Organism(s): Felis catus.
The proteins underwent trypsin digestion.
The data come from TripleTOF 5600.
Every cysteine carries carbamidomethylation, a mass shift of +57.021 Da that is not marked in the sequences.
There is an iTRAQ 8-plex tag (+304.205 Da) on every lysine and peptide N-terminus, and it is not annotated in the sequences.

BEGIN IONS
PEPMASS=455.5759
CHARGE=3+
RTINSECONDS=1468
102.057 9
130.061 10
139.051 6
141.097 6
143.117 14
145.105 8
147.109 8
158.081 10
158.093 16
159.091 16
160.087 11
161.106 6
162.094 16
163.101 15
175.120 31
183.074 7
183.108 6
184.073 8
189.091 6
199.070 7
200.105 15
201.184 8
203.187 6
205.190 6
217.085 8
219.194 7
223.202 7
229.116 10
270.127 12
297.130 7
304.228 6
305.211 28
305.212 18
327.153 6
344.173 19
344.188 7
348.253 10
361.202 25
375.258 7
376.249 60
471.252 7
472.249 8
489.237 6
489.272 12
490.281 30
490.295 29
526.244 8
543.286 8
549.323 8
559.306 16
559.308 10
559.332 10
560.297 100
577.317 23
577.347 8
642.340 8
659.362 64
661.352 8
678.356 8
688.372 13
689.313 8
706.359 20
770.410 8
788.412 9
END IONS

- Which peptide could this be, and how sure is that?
  ANSEVAQWR
Est. probability: 99%

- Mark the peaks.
  175.120 y(1) +R; 361.202 y(2) +W; 560.297 y(4) +AQ; 659.362 y(5) +V; 788.412 y(6) +E; 376.249 b(1) +A; 490.295 b(2) +N; 577.317 b(3) +S; 706.359 b(4) +E; 158.093 y(1)-NH3; 344.173 y(2)-NH3; 471.252 y(3)-H2O; 642.340 y(5)-NH3; 559.308 b(3)-H2O; 348.253 a(1); 549.323 a(3); 200.105 internal AQ; 102.057 immonium E; 159.091 immonium W; 305.212 intact tag

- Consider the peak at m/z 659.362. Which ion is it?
  m/z 659.362 is y(5): the last 5 residues (VAQWR), charge 1+.

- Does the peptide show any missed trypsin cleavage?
  It has none.